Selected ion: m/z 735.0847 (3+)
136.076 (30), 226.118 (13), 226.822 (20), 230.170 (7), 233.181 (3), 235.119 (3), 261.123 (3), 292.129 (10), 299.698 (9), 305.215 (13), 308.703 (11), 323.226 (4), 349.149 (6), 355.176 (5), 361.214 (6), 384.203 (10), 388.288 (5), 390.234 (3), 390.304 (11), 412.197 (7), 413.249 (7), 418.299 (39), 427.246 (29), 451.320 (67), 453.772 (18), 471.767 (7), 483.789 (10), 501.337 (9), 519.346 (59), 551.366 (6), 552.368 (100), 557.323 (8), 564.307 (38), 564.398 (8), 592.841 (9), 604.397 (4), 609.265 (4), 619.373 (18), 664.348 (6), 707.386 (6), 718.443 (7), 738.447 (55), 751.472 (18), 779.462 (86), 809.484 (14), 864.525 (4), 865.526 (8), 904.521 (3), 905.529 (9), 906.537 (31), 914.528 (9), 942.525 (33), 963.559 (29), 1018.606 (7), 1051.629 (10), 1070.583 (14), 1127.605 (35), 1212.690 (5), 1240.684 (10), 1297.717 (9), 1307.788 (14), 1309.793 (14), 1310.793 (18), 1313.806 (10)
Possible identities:
1. (tmtpro)-LTPYYQGIGPAWTK(tmtpro) 99%
Mods: a TMTpro tag on the N-terminus and a TMTpro tag on K14 | Elemental formula: C93[13C]14H161N19[15N]4O26 | Monoisotopic mass: 2202.2334 Da | Intensity explained: 69% | Neutral mass: 2202.232 Da
Fragment matches:
136.076 30 Y immonium
226.118 13 internal-GPA
226.822 20 ?
230.170 7 ?
233.181 3 ?
235.119 3 ?
261.123 3 internal-PY
292.129 10 internal-YQ
299.698 9 ?
305.215 13 cleaved tag
308.703 11 ?
323.226 4 ?
349.149 6 internal-YQG
355.176 5 internal-PAW
361.214 6 y3-NH3^2+
384.203 10 ?
388.288 5 ?
390.234 3 ?
390.304 11 a1
412.197 7 internal-GPAW
413.249 7 ?
418.299 39 b1
427.246 29 ?
451.320 67 y1
453.772 18 y5^2+
471.767 7 ?
483.789 10 ?
501.337 9 b2-H2O
519.346 59 b2
551.366 6 ?
552.368 100 y2
557.323 8 ?
564.307 38 ?
564.398 8 ?
592.841 9 ?
604.397 4 ?
609.265 4 internal-PYYQG
619.373 18 ?
664.348 6 ?
707.386 6 ?
718.443 7 ?
738.447 55 y3
751.472 18 a4
779.462 86 b4
809.484 14 y4
864.525 4 ?
865.526 8 ?
904.521 3 ?
905.529 9 ?
906.537 31 y5
914.528 9 a5
942.525 33 b5
963.559 29 y6
1018.606 7 ?
1051.629 10 ?
1070.583 14 b6
1127.605 35 b7
1212.690 5 a8
1240.684 10 b8
1297.717 9 b9
1307.788 14 ?
1309.793 14 ?
1310.793 18 ?
1313.806 10 ?
Further peaks fit a co-eluting peptide: (tmtpro)-ISVNWLK(tmtpro), 2+, precursor 734.46. Ions: 604.397 [b3]; 718.443 [b4]; 864.525 [y4]; 904.521 [b5]

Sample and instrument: Peptides were generated by digestion with trypsin. MS used: Orbitrap Fusion Lumos.